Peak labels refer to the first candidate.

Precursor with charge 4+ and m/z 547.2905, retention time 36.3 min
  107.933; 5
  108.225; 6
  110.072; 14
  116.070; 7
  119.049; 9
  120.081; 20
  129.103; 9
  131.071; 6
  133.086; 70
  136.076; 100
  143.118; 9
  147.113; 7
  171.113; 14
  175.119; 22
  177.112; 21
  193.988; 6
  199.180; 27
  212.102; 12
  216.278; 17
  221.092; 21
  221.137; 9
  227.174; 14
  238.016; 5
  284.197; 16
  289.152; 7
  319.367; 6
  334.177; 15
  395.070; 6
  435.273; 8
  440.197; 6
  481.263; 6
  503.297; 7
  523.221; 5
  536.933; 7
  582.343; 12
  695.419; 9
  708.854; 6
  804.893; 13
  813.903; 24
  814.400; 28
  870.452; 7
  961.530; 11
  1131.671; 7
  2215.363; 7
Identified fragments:
immonium H	110.072
immonium F	120.081
immonium Y	136.076
int GL-CO	143.118
int GL	171.113
y1	175.119
int LL-CO	199.180
int PN	212.102
b2	221.092
int LL	227.174
int GLL	284.197
b3	334.177
y3	435.273
y7 2+	481.263
y4	582.343
y5	695.419
y13-H2O 2+	804.893
y13 2+	813.903
y13 2+ 13C	814.400
y14 2+	870.452
y7	961.530
Leading candidate: YGLLLPNTTHDHELFFIR [99%]
Mods: none | Molecular formula: C103H152N26O27 | Calculated mass: 2185.1320 Da | Mass error: +0.4 ppm | Share of listed intensity explained: 62% | Cleavages seen: 9 of 17 | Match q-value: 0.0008 | From protein: Eukaryotic translation initiation factor 6 (TIF6, A0A059EYM9) | Protein positions: 64-81 | Protein's organism: Anncaliia algerae | Observed mass: 2185.133 Da | Stretches of unproven order: Y1-G2, P6-D11, H12-E13, F16-I17

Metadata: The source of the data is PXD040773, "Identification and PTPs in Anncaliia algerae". Taxonomy: Anncaliia algerae. Recorded for this sample: material: purified polar tubes from germinated spores; extract: total extract: 2.5% SDS with 100 mM DTT. Proteins were subjected to digestion with trypsin. Which instrument and fragmentation? Q Exactive HF and HCD.